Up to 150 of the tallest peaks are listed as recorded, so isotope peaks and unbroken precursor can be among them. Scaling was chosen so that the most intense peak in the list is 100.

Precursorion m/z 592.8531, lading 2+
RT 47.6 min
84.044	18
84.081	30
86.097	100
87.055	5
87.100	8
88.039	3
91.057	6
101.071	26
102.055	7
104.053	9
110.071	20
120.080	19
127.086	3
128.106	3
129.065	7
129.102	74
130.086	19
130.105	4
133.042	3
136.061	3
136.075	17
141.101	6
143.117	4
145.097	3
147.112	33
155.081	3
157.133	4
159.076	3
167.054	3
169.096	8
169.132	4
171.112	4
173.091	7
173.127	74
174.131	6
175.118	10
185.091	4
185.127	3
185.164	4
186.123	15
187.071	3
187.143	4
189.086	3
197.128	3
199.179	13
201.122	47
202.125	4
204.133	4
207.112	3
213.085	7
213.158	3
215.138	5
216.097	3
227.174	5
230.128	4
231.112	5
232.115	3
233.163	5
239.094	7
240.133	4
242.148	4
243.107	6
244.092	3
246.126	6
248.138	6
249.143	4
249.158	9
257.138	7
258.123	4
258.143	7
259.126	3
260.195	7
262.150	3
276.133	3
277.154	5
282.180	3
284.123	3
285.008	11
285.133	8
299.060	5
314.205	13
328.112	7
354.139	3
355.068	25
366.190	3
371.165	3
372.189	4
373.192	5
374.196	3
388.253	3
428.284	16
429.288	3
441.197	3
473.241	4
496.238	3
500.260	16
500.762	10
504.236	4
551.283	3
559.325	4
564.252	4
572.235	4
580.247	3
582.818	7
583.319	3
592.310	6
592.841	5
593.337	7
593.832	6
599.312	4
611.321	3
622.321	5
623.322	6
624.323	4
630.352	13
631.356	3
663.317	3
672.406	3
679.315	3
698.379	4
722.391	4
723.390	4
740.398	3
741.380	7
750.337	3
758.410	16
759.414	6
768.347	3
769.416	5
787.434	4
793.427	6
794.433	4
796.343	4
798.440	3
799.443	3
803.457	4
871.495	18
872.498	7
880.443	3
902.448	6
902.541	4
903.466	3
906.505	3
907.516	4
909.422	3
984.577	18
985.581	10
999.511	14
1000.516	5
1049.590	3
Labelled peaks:
ion	m/z
y1 +K	147.112
y2 +L	260.195
y3 +Q	388.253
y5 +NQ	630.352
y6 +Q	758.410
y7 +L	871.495
y8 +L	984.577
b2 +TV	201.122
b3 +L	314.205
y1-H2O	129.102
y1-NH3	130.086
y6-NH3	741.380
a2	173.127
QNQ internal	371.165
Imm-Q-NH3	84.044
Imm-K-NH3	84.081
Imm-L/I	86.097
Imm-N	87.055
Imm-Q	101.071
Imm-L/I isotope	87.100
y1-H2O isotope	130.105
a2 isotope	174.131
b2 isotope	202.125
y5 isotope	631.356
y6 isotope	759.414
y7 isotope	872.498
y8 isotope	985.581
Leading candidate: TVLLQNQQLK
Conf.: 99%
Modified residues: none; Elemental formula: C52H93N15O16; Calculated monoisotopic mass: 1183.6925 Da; Mass error: -0.7 ppm; Bond coverage: 7 of 9; Taxon: Sparus aurata; Precursor neutral mass: 1183.692 Da

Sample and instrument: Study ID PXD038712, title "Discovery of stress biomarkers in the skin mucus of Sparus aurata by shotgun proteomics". Taxon: Sparus aurata. Experimental condition: material: skin mucus; treatment: hypoxia. Digestion of the proteins employed trypsin. Measured on Q Exactive.